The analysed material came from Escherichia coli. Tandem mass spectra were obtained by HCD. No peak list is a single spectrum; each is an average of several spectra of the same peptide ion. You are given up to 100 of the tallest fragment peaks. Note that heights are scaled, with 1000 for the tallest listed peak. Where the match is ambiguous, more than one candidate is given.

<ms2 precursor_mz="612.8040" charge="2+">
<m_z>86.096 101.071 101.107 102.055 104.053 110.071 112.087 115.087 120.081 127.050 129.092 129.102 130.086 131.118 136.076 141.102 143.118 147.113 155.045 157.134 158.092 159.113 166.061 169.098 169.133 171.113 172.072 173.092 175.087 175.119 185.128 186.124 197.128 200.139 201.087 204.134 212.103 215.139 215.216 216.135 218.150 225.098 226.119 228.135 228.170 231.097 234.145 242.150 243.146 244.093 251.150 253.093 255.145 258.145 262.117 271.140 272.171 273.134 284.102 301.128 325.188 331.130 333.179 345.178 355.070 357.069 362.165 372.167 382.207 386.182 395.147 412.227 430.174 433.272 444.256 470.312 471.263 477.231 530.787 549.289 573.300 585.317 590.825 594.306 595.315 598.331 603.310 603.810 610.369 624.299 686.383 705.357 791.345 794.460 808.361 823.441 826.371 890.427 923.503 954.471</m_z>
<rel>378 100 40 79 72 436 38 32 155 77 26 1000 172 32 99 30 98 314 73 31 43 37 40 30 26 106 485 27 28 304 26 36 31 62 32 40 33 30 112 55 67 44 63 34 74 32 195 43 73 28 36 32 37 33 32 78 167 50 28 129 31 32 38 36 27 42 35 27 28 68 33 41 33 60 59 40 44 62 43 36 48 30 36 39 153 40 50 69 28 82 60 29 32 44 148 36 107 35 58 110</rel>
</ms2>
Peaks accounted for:
147.113	y1
234.145	y2
477.231	y4
624.299	y5
826.371	y6
954.471	y7
172.072	b2
271.140	b3
129.102	y1-H2O
130.086	y1-NH3
216.135	y2-H2O
345.178	y3-H2O
808.361	y6-H2O
155.045	b2-NH3
382.207	b4-NH3
243.146	a3
331.130	int(NES)
101.107	imm K
102.055	imm E
120.081	imm F
Ranking: {"GNVKW(+15.99)FNESK": "almost certain, 99%"}
Modifications: oxidation on W5
Molecular formula: C55H81N15O17
Explained intensity: 41%
Bonds covered: 7 of 9
Protein match: Cold shock-like protein CspE (cspE, P0A972)